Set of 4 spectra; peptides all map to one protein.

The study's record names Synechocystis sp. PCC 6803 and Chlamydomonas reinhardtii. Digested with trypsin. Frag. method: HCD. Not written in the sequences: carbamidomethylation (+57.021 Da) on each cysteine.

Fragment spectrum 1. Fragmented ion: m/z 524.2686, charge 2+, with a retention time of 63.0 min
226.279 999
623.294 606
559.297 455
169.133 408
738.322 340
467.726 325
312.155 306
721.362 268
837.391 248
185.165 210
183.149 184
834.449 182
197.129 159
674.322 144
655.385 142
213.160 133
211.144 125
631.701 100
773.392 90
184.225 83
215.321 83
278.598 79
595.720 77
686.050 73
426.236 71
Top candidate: LPVDPM(+15.99)FGR - confident
Annotation: 623.294: y_5; 559.297: y_5-CH4SO; 738.322: y_6; 467.726: y_8 2+; 312.155: y_5 2+; 837.391: y_7; 183.149: a_2; 674.322: y_6-CH4SO; 211.144: b_2; 773.392: y_7-CH4SO

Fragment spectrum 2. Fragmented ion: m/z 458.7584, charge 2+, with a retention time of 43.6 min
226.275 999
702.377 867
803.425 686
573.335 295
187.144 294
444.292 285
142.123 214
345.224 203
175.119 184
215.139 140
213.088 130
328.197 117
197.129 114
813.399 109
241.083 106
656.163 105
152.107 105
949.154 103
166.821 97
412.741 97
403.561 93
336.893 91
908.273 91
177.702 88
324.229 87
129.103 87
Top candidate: LTEEVGLR - confident
Annotation: 702.377: y_6; 803.425: y_7; 573.335: y_5; 187.144: a_2; 444.292: y_4; 345.224: y_3; 175.119: y_1; 215.139: b_2; 328.197: y_3-NH3; 197.129: b_2-H2O

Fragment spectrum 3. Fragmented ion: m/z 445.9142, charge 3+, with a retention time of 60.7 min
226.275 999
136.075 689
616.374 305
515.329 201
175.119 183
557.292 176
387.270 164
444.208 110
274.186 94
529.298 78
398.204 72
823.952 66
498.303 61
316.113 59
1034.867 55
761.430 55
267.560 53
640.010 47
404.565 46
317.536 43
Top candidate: KAEDIYTQLVR - confident
Annotation: 136.075: Y immonium; 616.374: y_5; 515.329: y_4; 175.119: y_1; 557.292: b_5; 387.270: y_3; 444.208: b_4; 274.186: y_2; 529.298: a_5; 498.303: y_4-NH3; 316.113: int. AED; 761.430: y_6-H2O

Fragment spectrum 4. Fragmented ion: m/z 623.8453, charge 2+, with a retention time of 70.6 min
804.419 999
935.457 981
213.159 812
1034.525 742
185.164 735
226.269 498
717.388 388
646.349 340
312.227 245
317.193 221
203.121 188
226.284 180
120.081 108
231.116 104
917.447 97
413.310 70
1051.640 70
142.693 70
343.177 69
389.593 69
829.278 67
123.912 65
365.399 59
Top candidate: LVVMSATLDAAR - confident
Annotation: 804.419: y_8; 935.457: y_9; 213.159: b_2; 1034.525: y_10; 185.164: a_2; 717.388: y_7; 646.349: y_6; 312.227: b_3; 317.193: y_3; 203.121: int. VM-CO; 231.116: int. VM; 917.447: y_9-H2O

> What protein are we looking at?
RNA helicase (CHLRE_07g329150v5, A0A2K3DJQ8, Chlamydomonas reinhardtii).

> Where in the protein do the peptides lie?
LVVMSATLDAAR (233-244), LTEEVGLR (537-544), LPVDPMFGR (548-556), KAEDIYTQLVR (644-654).

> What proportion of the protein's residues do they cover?
They cover 40 of 774 residues (5%).